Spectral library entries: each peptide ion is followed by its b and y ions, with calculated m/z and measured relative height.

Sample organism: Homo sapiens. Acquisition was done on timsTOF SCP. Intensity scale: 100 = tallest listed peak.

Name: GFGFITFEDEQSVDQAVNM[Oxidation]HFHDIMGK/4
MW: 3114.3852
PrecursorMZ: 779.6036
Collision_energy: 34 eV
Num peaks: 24
262.119 56 b3
335.175 52 y3
409.187 100 b4
448.259 38 y4
522.271 54 b5
566.257 58 y9^2
623.279 49 y10^2
623.319 48 b6
672.813 72 y11^2
700.345 35 y6
708.332 41 y12^2
770.387 51 b7
772.361 76 y13^2
829.874 61 y14^2
879.409 73 y15^2
899.430 49 b8
922.925 58 y16^2
984.472 19 y8
986.954 58 y17^2
1014.457 26 b9
1051.475 62 y18^2
1108.989 52 y19^2
1173.510 45 y20^2
1415.656 43 y12

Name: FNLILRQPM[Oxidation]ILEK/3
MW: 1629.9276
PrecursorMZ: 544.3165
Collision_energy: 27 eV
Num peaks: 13
262.119 42 b2
276.155 39 y2
373.709 47 y6^2
375.203 53 b3
443.269 48 b7^2
488.287 23 b4
515.789 81 y8^2
572.331 89 y9^2
628.873 69 y10^2
685.415 85 y11^2
742.437 100 y12^2
742.918 38 b12^2
746.412 24 y6

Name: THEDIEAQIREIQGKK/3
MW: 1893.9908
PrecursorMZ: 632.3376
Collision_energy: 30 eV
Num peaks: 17
239.114 49 b2
368.156 49 b3
429.761 100 y7^2
460.288 36 y4
483.183 46 b4
585.851 81 y10^2
596.267 11 b5
706.915 67 y12^2
725.310 51 b6
764.428 53 y13^2
782.392 44 b13^2
796.347 39 b7
810.902 65 b14^2
828.949 79 y14^2
874.950 47 b15^2
924.406 23 b8
1099.658 66 y9

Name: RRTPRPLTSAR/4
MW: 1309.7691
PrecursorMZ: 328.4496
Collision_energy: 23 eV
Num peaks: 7
246.156 84 y2
333.188 100 y3
434.236 81 y4
449.267 68 y8^2
511.310 93 b4
547.320 46 y5
644.373 61 y6

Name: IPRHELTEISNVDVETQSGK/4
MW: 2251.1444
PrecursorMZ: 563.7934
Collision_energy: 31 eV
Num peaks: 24
291.166 94 y3
373.719 95 b6^2
419.225 74 y4
488.764 100 b8^2
520.273 70 y5
545.306 89 b9^2
582.281 41 y11^2
588.822 53 b10^2
633.347 58 b5
645.844 92 b11^2
649.315 32 y6
695.378 44 b12^2
703.344 59 y13^2
746.431 91 b6
748.384 39 y7
752.891 74 b13^2
802.426 74 b14^2
847.478 47 b7
863.411 64 y8
962.479 15 y9
976.521 32 b8
981.500 57 b17^2
1070.037 58 y19^2
1089.605 63 b9

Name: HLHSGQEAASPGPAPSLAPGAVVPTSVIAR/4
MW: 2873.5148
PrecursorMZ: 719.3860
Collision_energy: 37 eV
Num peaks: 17
330.664 99 b6^2
395.186 21 b7^2
430.704 85 b8^2
545.341 53 y5
583.848 100 y12^2
619.367 77 y13^2
635.302 65 b13^2
646.388 58 y6
670.821 97 b14^2
743.441 95 y7
842.509 23 y8
854.924 55 b18^2
860.401 29 b8
931.438 81 b9
1018.470 50 b10
1069.636 30 y11
1340.634 85 b14

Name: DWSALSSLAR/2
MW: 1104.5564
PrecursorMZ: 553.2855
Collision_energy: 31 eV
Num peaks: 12
246.156 38 y2
302.114 47 b2
359.240 24 y3
389.146 34 b3
446.272 31 y4
460.183 24 b4
533.304 61 y5
573.267 32 b5
646.388 100 y6
717.425 66 y7
804.457 62 y8
860.415 24 b8

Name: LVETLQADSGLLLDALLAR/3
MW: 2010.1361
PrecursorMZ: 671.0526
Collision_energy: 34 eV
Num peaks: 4
658.388 87 y6
771.472 100 y7
870.457 16 b8
884.556 89 y8

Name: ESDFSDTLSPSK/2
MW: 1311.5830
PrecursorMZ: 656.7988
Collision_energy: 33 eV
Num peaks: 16
331.198 46 y3
332.109 50 b3
418.230 58 y4
479.177 24 b4
531.314 48 y5
566.209 27 b5
632.361 33 y6
681.236 39 b6
747.388 61 y7
782.284 23 b7
834.420 100 y8
895.368 51 b8
981.489 37 y9
1079.453 45 b10
1096.516 26 y10
1183.548 34 y11

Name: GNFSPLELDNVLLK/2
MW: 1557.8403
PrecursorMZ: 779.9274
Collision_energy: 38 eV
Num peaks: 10
319.140 90 b3
406.172 49 b4
586.392 76 y5
701.419 100 y6
814.503 45 y7
943.546 63 y8
1153.683 55 y10
1186.574 55 b11
1240.715 44 y11
1387.783 34 y12

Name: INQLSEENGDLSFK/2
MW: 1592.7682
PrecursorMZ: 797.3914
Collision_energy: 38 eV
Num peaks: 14
294.181 56 y2
356.193 100 b3
381.213 40 y3
469.277 39 b4
494.297 52 y4
666.346 27 y6
685.352 68 b6
780.389 11 y7
909.431 34 y8
928.437 20 b8
1038.474 27 y9
1125.506 35 y10
1238.590 36 y11
1366.649 62 y12

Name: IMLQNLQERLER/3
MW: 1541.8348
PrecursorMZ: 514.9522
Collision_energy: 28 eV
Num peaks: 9
245.132 18 b2
417.246 11 y3
472.270 6 y7^2
529.291 22 y8^2
573.347 23 y4
593.320 21 y9^2
649.862 100 y10^2
702.389 13 y5
715.383 15 y11^2

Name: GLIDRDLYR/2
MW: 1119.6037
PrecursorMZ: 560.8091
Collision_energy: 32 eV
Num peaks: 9
284.197 80 b3
338.182 29 y2
451.266 77 y3
555.325 56 b5
566.293 100 y4
670.352 59 b6
722.394 46 y5
783.436 52 b7
946.499 33 b8